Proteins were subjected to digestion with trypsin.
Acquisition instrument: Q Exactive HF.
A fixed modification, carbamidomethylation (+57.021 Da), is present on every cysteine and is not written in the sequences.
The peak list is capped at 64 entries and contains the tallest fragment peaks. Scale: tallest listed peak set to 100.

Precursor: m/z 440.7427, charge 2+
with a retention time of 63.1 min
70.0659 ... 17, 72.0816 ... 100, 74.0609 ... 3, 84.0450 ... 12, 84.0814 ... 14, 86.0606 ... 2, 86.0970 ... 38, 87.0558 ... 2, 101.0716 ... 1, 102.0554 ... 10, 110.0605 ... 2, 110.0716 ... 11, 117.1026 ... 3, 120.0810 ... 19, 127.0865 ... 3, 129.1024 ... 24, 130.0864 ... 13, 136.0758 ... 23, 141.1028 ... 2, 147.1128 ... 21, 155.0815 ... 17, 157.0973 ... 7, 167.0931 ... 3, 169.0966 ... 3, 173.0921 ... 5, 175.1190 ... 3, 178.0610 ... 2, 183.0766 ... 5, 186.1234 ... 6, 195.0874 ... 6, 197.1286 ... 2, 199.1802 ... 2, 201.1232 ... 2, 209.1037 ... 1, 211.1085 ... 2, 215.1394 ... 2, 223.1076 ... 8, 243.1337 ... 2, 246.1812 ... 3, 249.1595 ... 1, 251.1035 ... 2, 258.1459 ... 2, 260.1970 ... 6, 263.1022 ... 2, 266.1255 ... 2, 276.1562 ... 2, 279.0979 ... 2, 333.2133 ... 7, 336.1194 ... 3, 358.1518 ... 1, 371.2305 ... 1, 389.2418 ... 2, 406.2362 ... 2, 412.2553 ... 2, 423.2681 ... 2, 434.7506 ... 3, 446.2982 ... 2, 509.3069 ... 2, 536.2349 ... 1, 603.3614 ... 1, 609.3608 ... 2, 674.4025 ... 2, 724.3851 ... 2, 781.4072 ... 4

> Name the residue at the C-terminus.
Lysine, i.e. K.

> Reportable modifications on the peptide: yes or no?
No, none to report.

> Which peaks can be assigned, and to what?
147.1128 = y1 +K; 246.1812 = y2 +V; 333.2133 = y3 +S; 446.2982 = y4 +L; 609.3608 = y5 +Y; 724.3851 = y6 +D; 781.4072 = y7 +G; 157.0973 = b2 +VG; 130.0864 = y1-NH3; 215.1394 = y4-NH3++; 129.1024 = a2; 201.1232 = int(LS); 251.1035 = int(DY-CO); 279.0979 = int(DY); 336.1194 = int(GDY); 72.0816 = V immonium; 84.0814 = K-NH3 immonium; 86.0970 = L/I immonium; 136.0758 = Y immonium

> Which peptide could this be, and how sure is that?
{"VGDYLSVK": 0.99}

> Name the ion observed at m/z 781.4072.
Peak at m/z 781.4072, assigned y7: the last 7 residues (GDYLSVK), charge 1+.

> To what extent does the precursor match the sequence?
The deviation from the calculated m/z of 440.7424 is +0.8 ppm.

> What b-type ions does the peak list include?
b2.